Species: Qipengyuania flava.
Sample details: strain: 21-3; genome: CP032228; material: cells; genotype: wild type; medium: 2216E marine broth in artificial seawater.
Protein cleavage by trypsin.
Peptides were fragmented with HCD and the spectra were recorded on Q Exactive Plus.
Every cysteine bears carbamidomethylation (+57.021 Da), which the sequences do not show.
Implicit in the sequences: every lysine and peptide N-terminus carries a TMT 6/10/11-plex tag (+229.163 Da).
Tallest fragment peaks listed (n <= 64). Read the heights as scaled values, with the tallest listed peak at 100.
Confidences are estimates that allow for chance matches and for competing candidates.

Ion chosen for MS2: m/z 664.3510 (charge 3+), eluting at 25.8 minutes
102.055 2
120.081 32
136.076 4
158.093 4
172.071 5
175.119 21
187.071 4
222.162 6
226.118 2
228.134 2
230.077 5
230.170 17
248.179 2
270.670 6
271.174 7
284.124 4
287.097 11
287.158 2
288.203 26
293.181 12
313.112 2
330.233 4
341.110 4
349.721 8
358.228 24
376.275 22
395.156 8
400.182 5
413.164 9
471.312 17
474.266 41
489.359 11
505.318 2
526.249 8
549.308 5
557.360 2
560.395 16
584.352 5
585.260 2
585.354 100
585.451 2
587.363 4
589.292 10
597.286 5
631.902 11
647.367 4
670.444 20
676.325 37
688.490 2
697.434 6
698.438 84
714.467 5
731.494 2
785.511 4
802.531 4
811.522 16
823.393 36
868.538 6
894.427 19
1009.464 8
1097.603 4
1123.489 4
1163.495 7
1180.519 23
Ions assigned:
y1 +R: 175.119
y2 +L: 288.203
y4 +GE: 474.266
y5 +D: 589.292
y6 +S: 676.325
y7 +F: 823.393
y8 +A: 894.427
y9 +D: 1009.464
y10 +N: 1123.489
y11 +G: 1180.519
b1 +Q: 358.228
b2 +I: 471.312
b3 +N: 585.354
b4 +I: 698.438
b5 +I: 811.522
b6 +G: 868.538
b8 +ND: 1097.603
y1-NH3: 158.093
y2-NH3: 271.174
y11-NH3: 1163.495
a1: 330.233
a3: 557.360
a4: 670.444
GN internal: 172.071
DA internal: 187.071
IN internal: 228.134
ND internal: 230.077
GND internal: 287.097
IGND internal: 400.182
imm(E): 102.055
imm(F): 120.081
whole tag: 230.170
Possible sequences:
1. QINIIGNDAFSDGELR - 99%
Modified residues: only the fixed ones
Formula: C83[13C]4H140N23[15N]O29
Precursor error: -0.5 ppm
Bonds covered: 14 of 15
Organism: Qipengyuania flava